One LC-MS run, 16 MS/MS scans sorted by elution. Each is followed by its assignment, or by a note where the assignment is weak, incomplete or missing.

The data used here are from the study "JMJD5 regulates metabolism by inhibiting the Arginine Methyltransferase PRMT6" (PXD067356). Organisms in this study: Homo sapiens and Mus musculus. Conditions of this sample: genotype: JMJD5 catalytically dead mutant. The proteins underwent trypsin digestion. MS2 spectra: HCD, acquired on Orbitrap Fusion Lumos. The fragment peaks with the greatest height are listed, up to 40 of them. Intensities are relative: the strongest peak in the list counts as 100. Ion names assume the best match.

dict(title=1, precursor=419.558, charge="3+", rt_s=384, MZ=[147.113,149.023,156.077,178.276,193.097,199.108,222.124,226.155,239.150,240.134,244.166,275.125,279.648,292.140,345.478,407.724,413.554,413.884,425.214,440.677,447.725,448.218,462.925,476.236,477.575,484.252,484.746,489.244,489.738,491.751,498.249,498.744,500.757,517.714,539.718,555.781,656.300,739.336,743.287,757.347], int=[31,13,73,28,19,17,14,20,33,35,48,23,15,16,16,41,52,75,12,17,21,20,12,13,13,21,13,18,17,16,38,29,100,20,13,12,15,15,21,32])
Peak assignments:
y9^2 500.757
precursor-NH3^3 413.884
precursor-H2O^3 413.554
y2 244.166
y7^2 407.724
b9-H2O^2 498.249
b2-NH3 240.134
b2-H2O 239.150
y1 147.113
b9-NH3^2 498.744
RPET internal 484.252
b8-H2O^2 447.725
b8-NH3^2 448.218
y2-H2O 226.155
TP internal 199.108
y9-H2O^2 491.751
b4-H2O 425.214
b10^2 555.781
Rank 1: QKGESRPETPK [90%]
Elemental formula: C52H89N17O19
Intensity explained: 59%
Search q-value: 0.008
Order not fixed by the main ion series: Q1-K2, G3-E4, S5-T9

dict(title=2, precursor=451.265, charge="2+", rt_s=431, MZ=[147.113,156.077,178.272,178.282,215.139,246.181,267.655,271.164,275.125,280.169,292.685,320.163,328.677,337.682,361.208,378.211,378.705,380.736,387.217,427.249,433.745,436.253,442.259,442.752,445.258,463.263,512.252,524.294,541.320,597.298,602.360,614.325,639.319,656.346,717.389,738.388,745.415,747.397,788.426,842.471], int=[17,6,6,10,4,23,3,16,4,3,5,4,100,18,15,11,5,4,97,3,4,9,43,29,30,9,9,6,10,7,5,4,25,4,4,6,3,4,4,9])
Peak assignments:
b5^2 328.677
precursor-H2O^2 442.259
precursor-NH3^2 442.752
b5-NH3 639.319
y2 246.181
y1 147.113
b4^2 271.164
y3 361.208
b6^2 378.211
b4 541.320
b6-NH3 738.388
b4-NH3 524.294
y5-H2O 614.325
b5-NH3^2 320.163
b5 656.346
y6 745.415
Rank 1: RIRDDVK [95%]
Elemental formula: C37H68N14O12
Intensity explained: 55%
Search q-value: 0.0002
Order not fixed by the main ion series: I2-D4

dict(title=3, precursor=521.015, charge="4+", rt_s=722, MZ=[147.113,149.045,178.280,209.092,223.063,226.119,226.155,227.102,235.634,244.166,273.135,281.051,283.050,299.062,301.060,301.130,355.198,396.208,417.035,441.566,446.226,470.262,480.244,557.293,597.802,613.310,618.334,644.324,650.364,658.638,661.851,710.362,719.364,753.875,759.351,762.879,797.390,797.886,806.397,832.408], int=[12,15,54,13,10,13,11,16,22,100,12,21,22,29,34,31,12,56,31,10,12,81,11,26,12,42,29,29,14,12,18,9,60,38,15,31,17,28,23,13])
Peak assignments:
y2 244.166
y4 470.262
b14^2 719.364
b15-H2O^2 753.875
b15^2 762.879
b12^2 618.334
y6 644.324
b16-NH3^2 797.886
y5 557.293
b16^2 806.397
y4^2 235.634
b13^2 661.851
b16-H2O^2 797.390
b2-NH3 227.102
y7 759.351
b2-H2O 226.119
y3-H2O 355.198
y1 147.113
y2-H2O 226.155
b13^3 441.566
b14-H2O^2 710.362
Rank 1: DKPRAAPRAQSGSDSSPEPK [90%]
Elemental formula: C85H141N29O32
Intensity explained: 57%
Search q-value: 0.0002
Order not fixed by the main ion series: D1-G12, P17-E18

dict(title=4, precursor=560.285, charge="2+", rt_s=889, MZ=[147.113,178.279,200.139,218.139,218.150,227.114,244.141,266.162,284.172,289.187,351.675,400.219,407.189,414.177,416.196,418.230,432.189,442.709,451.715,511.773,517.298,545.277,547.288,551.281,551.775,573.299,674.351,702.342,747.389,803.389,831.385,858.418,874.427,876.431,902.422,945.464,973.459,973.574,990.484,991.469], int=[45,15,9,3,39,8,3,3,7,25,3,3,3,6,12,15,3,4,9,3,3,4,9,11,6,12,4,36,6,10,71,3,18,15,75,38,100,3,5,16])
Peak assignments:
b9 973.459
b8 902.422
b7 831.385
y1 147.113
y2 218.150
a9 945.464
b6 702.342
y3 289.187
a8 874.427
y4 418.230
y8 876.431
b7^2 416.196
b5 573.299
precursor-H2O^2 551.281
a7 803.389
y2-H2O 200.139
b8^2 451.715
b2-NH3 227.114
y7 747.389
precursor-NH3^2 551.775
a6 674.351
b8-H2O^2 442.709
b6^2 351.675
y8-H2O 858.418
b2 244.141
b7-H2O^2 407.189
y4-H2O 400.219
Rank 1: SRESLEEAAK [99%]
Elemental formula: C45H78N14O19
Intensity explained: 88%
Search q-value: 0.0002
Order not fixed by the main ion series: S1-R2, S4-L5

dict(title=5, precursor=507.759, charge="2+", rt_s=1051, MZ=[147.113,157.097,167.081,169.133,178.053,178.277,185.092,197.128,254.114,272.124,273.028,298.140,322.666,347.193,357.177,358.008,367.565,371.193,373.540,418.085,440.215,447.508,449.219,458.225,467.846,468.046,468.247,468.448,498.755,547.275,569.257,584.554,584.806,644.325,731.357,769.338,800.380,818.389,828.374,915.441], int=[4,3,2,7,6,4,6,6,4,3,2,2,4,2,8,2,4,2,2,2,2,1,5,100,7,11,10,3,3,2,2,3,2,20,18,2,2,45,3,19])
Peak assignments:
y9^2 458.225
y8 818.389
y6 644.325
y9 915.441
y7 731.357
b5 468.247
y7-H2O^2 357.177
a2 169.133
b2 197.128
PS internal 185.092
y9-H2O^2 449.219
y6^2 322.666
y1 147.113
PSS-H2O internal 254.114
PS-CO internal 157.097
PSS internal 272.124
precursor-H2O^2 498.755
y8-H2O 800.380
y3 347.193
PSSPA internal 440.215
y5 547.275
PS-H2O internal 167.081
b4 371.193
PSSPAE internal 569.257
PAE internal 298.140
Rank 1: VPSSPAEAEK [99%]
Elemental formula: C43H71N11O17
Intensity explained: 84%
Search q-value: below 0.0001
Order not fixed by the main ion series: A6-E7, A8-E9

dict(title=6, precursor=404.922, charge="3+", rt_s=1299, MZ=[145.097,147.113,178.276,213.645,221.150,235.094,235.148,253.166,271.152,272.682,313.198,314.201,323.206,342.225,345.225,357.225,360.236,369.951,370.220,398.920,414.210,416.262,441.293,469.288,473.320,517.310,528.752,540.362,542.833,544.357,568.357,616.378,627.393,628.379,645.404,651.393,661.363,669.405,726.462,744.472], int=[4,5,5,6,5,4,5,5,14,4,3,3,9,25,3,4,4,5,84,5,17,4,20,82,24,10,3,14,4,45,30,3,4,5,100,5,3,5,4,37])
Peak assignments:
y6 645.404
b3 370.220
b4 469.288
y5 544.357
y7 744.472
b5 568.357
a3 342.225
y4 473.320
a4 441.293
a5 540.362
b2 271.152
y6^2 323.206
y6-NH3 628.379
b6-H2O 651.393
b6 669.405
y1 147.113
precursor-H2O^3 398.920
b4^2 235.148
y7-H2O 726.462
y3 360.236
y6-H2O 627.393
y5^2 272.682
y6-H2O^2 314.201
Rank 1: RNVVVTAIRGK [99%]
Elemental formula: C52H97N19O14
Intensity explained: 86%
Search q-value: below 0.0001
Order not fixed by the main ion series: R1-N2, R9-G10

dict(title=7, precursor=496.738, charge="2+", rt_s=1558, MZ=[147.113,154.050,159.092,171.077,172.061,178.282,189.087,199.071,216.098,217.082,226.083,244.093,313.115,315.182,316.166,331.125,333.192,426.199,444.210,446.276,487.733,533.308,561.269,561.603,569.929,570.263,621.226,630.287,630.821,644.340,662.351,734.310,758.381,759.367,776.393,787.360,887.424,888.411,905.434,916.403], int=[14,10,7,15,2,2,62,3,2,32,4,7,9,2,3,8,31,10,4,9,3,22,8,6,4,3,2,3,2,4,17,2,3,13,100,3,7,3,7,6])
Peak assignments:
y6 776.393
a2 189.087
b2 217.082
y2 333.192
y4 533.308
y5 662.351
y1 147.113
y6-NH3 759.367
b3-H2O 313.115
y3 446.276
b3 331.125
y7-H2O 887.424
W immonium 159.092
y7 905.434
EN internal 244.093
NESL internal 444.210
y5-H2O 644.340
EN-H2O internal 226.083
y7-NH3 888.411
y6-H2O 758.381
y2-NH3 316.166
precursor-H2O^2 487.733
b2-H2O 199.071
y2-H2O 315.182
EN-CO internal 216.098
Rank 1: SENESLWK [99%]
Elemental formula: C43H65N11O16
Intensity explained: 83%
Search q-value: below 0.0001
Order not fixed by the main ion series: none

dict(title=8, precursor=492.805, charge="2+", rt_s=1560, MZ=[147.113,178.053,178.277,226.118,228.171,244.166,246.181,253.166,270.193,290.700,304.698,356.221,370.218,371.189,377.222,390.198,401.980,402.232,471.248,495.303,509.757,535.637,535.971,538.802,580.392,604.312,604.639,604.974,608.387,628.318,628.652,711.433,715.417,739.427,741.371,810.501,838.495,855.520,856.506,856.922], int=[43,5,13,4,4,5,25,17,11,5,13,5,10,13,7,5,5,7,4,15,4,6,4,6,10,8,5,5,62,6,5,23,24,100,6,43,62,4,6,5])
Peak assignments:
b6 739.427
b7 838.495
b5 608.387
a7 810.501
y1 147.113
y2 246.181
y6 715.417
a6 711.433
b2-NH3 253.166
b4 495.303
b5^2 304.698
b2 270.193
a5 580.392
b6^2 370.218
y3 377.222
PQ internal 226.118
y2-H2O 228.171
Rank 1: IRPQLMVK [99%]
Elemental formula: C44H81N13O10S
Intensity explained: 78%
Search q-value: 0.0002
Order not fixed by the main ion series: I1-R2, P3-Q4

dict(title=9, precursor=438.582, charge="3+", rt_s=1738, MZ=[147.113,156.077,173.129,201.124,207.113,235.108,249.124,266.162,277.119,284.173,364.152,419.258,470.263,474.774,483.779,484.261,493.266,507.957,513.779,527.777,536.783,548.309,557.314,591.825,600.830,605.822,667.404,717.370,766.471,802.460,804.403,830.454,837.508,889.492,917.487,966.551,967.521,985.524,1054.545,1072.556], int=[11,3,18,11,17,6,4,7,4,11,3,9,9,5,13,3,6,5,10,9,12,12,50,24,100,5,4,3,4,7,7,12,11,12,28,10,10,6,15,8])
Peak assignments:
y10^2 600.830
y9^2 557.314
b8 917.487
y10-H2O^2 591.825
a2 173.129
SF-CO internal 207.113
y8^2 483.779
a8 889.492
y9-H2O^2 548.309
y2 284.173
y7 837.508
b2 201.124
y1 147.113
y8 966.551
y7^2 419.258
y2-H2O 266.162
SF internal 235.108
y8-H2O^2 474.774
FE-CO internal 249.124
y6 766.471
y5 667.404
FE internal 277.119
SFE internal 364.152
Rank 1: LSFEAVRNIHK [99%]
Elemental formula: C59H96N18O16
Intensity explained: 74%
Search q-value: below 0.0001
Order not fixed by the main ion series: R7-N8

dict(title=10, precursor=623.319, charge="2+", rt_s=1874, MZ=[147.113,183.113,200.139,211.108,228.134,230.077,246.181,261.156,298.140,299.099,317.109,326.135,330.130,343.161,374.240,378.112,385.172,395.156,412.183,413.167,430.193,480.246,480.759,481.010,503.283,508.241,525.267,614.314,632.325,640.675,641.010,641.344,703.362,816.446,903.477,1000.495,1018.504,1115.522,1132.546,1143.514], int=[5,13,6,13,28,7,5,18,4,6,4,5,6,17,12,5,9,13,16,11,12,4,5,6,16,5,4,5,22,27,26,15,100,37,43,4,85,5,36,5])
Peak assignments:
y6 703.362
y9 1018.504
y8 903.477
y7 816.446
y10 1132.546
b2 228.134
y5 632.325
y2 261.156
b3 343.161
y4 503.283
b4-H2O 412.183
b2-NH3 211.108
y3 374.240
b4 430.193
b4-NH3 413.167
ND internal 230.077
a2 200.139
AEE internal 330.130
NDS-H2O internal 299.099
y1 147.113
b6 614.314
b3-NH3 326.135
y10-NH3 1115.522
b5-H2O 525.267
NDS internal 317.109
y9-H2O 1000.495
Rank 1: LNDSIAEELNK [99%]
Elemental formula: C52H88N14O21
Intensity explained: 79%
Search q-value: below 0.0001
Order not fixed by the main ion series: none

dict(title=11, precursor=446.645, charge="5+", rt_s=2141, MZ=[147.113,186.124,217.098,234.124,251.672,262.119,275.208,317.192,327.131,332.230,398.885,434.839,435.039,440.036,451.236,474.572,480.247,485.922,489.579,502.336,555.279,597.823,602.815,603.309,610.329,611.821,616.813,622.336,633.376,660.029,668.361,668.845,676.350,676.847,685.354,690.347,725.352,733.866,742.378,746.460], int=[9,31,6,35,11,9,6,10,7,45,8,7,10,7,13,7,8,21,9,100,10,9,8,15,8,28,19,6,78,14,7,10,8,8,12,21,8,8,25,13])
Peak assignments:
y5 502.336
y6 633.376
y3 332.230
a2 234.124
GK internal 186.124
b10^2 611.821
b12^2 742.378
b10-NH3^2 603.309
y7 746.460
y5^2 251.672
y6^2 317.192
b11^2 668.845
b2 262.119
y1 147.113
b12-NH3^2 733.866
b10-H2O^2 602.815
y11^2 610.329
b5 668.361
PDN internal 327.131
y2 275.208
Rank 1: NFIHRDVKPDNFLMGLGKK [99%]
Elemental formula: C101H161N29O26S
Intensity explained: 69%
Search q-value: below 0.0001
Order not fixed by the main ion series: N1-F2, I3-R5, D6-K8, P9-D10, G15-L16

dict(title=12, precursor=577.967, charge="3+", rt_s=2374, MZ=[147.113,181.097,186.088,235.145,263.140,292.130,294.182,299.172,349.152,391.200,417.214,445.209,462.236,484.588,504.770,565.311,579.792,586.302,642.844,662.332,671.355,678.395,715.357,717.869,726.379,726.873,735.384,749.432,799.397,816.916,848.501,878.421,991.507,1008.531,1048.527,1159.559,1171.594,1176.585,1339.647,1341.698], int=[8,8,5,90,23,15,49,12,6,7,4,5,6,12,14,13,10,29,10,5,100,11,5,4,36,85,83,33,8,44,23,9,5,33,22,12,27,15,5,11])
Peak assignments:
y11^2 671.355
a2 235.145
y12-NH3^2 726.873
y12^2 735.384
y2 294.182
y13^2 816.916
y12-H2O^2 726.379
y8 1008.531
y6 749.432
y9^2 586.302
y9 1171.594
y7 848.501
b2 263.140
YQ internal 292.130
y8^2 504.770
y4 565.311
QGL internal 299.172
y5 678.395
y11 1341.698
y10^2 642.844
y1 147.113
b3 391.200
YQGL internal 462.236
YQG internal 349.152
QG internal 186.088
y8-NH3 991.507
Rank 1: VYQGLYC[Carbamidomethyl]VAIRDFK [99%]
Elemental formula: C80H122N20O21S
Intensity explained: 86%
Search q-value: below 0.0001
Order not fixed by the main ion series: R11-D12

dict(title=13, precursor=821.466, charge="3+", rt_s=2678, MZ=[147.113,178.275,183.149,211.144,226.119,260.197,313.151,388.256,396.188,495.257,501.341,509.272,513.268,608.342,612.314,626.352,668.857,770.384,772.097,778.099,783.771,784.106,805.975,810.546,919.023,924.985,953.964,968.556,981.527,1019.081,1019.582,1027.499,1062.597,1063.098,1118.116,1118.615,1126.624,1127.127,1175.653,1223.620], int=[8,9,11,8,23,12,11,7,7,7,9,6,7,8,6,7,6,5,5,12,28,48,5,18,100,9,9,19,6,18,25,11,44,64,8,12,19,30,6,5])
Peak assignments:
y16^2 919.023
y19^2+i 1063.098
y21^3+i 784.106
y19^2 1062.597
y20^2+i 1127.127
y21^3 783.771
y18^2+i 1019.582
PQ internal 226.119
y17^2 968.556
y20^2 1126.624
y7 810.546
y18^2 1019.081
y20-NH3^2+i 1118.615
y2 260.197
PQS internal 313.151
a2 183.149
y4 501.341
b17^2 924.985
b2 211.144
b6-H2O 608.342
y1 147.113
y20-NH3^2 1118.116
PQSTV internal 513.268
y3 388.256
b6 626.352
b5-H2O 509.272
b18^2 981.527
y14^2 805.975
Rank 1: LPQSTVPEMQRSNLAPVILQLK [99%]
Elemental formula: C109H188N30O32S
Intensity explained: 87%
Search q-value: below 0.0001
Order not fixed by the main ion series: P7-E8, M9-A15, P16-V17

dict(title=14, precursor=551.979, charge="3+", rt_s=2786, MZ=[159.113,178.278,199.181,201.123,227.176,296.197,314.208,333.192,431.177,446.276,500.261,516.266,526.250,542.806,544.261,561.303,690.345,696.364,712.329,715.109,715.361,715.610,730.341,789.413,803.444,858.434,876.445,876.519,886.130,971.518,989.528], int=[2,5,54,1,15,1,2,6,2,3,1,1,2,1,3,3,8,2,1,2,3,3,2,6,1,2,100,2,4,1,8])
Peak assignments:
b8 876.445
b9 989.528
y5^2 333.192
y7^2 446.276
b8-H2O 858.434
b10-H2O^2 542.806
b9-H2O 971.518
Rank 1: AFSNKNTLIIYLEK [55%]
Looks chimeric with: LISVEDLWK (2+, m/z 551.81): b2 227.176, b3 314.208, y4 561.303, y5 690.345, y6 789.413

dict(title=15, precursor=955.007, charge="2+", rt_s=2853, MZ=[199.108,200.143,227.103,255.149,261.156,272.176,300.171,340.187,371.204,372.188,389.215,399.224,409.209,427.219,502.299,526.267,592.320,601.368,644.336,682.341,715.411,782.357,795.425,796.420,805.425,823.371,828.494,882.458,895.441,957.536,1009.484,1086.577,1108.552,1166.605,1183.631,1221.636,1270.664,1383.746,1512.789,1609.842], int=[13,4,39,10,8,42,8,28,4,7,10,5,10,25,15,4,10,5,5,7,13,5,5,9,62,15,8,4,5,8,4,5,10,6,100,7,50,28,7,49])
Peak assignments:
y10 1183.631
y14^2 805.425
y11 1270.664
y14 1609.842
a2 272.176
PE internal 227.103
y12 1383.746
IPE internal 340.187
PELS internal 427.219
y4 502.299
PE-CO internal 199.108
y6 715.411
y10^2 592.320
y3 389.215
y14-H2O^2 796.420
y2 261.156
b2 300.171
y7 828.494
y8 957.536
y13 1512.789
PEEINV internal 682.341
y3-NH3 372.188
y10-NH3 1166.605
y9 1086.577
y5 601.368
y3-H2O 371.204
b4 526.267
Rank 1: WIPELSPEEINVIQNK [99%]
Elemental formula: C87H137N21O27
Intensity explained: 87%
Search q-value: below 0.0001
Order not fixed by the main ion series: W1-I2, N15-K16

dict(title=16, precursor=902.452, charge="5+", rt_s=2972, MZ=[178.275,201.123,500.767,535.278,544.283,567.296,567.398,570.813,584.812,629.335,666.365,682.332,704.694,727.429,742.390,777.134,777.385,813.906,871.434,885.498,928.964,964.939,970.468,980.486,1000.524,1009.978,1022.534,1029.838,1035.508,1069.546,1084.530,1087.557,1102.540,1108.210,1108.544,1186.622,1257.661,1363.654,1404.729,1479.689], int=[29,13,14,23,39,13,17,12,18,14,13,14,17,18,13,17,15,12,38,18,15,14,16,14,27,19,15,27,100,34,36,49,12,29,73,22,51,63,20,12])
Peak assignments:
y27^3 1035.508
y29^3+i 1108.544
y11 1363.654
b12 1257.661
b10 1087.557
b10^2 544.283
y28^3 1084.530
b10-H2O 1069.546
y29^3 1108.210
b9 1000.524
b10-H2O^2 535.278
b11 1186.622
b13 1404.729
b6 727.429
b11-H2O^2 584.812
b8 885.498
b5 567.398
y8 1022.534
b12^2 629.335
b9^2 500.767
y11^2 682.332
y16^2 964.939
y4 567.296
b14-H2O^2 742.390
y5 666.365
Rank 1: LRLALC[Carbamidomethyl]SADSVAFPVLTHSTRNGLPDHTDPEDNEIVC[Carbamidomethyl]FLK [90%]
Elemental formula: C196H311N55O63S2
Intensity explained: 74%
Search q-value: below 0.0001
Order not fixed by the main ion series: L1-L5, S7-A8, P14-L24, P25-D29, P30-D32, N33-I35, C37-K40